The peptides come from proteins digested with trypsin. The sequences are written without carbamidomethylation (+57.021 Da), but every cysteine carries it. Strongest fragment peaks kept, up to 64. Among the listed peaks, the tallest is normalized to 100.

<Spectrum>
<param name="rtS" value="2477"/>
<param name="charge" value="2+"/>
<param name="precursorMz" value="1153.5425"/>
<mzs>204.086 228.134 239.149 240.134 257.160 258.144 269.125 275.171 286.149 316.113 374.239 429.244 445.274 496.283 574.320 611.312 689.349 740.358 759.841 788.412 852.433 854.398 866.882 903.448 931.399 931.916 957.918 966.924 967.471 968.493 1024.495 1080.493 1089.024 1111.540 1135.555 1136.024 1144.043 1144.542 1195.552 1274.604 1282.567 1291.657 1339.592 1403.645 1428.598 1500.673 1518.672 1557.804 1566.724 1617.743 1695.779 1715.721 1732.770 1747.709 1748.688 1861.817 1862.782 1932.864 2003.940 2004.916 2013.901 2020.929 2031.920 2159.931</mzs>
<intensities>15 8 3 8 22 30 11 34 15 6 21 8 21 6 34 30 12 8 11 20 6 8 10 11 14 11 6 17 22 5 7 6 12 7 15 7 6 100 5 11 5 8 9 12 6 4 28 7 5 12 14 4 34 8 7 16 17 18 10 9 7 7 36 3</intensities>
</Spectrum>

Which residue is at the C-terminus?
Lysine (K).

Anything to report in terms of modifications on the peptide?
The answer is no.

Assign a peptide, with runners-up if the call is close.
ERPIDENLGSYEDVDEAVQK
Posterior probability: 99%
Runners-up: none

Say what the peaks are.
1144.542 p-H2O++ | 2031.920 b18 | 574.320 y5 | 1732.770 b15 | 275.171 y2 | 258.144 y2-NH3 | 611.312 b5 | 1518.672 b13 | 967.471 b8 | 257.160 y2-H2O | 374.239 y3 | 445.274 y4 | 788.412 y7 | 1932.864 b17 | 966.924 b17++ | 1861.817 b16 | 286.149 b2 | 1695.779 y15 | 931.399 b16++ | 1617.743 b14 | 689.349 y6 | 1403.645 b12 | 1089.024 y19++ | 759.841 b13++ | 1274.604 b11 | 269.125 b2-NH3 | 903.448 y8 | 2003.940 y18-NH3 | 866.882 b15++ | 1339.592 y12 | 740.358 b6 | 854.398 b7 | 228.134 int(NL) | 2020.929 y18 | 1111.540 b10 | 1024.495 b9 | 2013.901 b18-H2O | 957.918 b17-H2O++ | 1080.493 b19++ | 496.283 b4 | 316.113 int(DEA) | 1566.724 y14 | 1195.552 y10 | 1282.567 y11 | 1715.721 b15-NH3 | 1500.673 b13-H2O | 2159.931 b19

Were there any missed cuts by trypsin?
Zero.